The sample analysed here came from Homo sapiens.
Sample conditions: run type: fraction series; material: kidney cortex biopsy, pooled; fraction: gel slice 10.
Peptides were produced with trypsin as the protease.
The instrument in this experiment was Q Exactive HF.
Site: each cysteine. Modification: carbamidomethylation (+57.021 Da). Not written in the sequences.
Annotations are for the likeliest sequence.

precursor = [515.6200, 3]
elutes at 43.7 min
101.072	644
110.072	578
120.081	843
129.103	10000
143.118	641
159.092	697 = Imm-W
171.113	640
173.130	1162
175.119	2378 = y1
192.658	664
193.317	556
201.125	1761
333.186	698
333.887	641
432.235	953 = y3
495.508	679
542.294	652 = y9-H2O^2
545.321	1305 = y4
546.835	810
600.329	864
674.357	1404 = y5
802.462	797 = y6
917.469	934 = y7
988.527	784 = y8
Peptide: SKDLLADKELWAR [98%]
Molecular formula: C69H113N19O21; Intensity explained: 32%; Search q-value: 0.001; Source protein: Unconventional prefoldin RPB5 interactor 1 (URI1, O94763); Residues: 201-213; Neutral mass: 1543.838 Da; Order taken from the database: S1-L5, W11-A12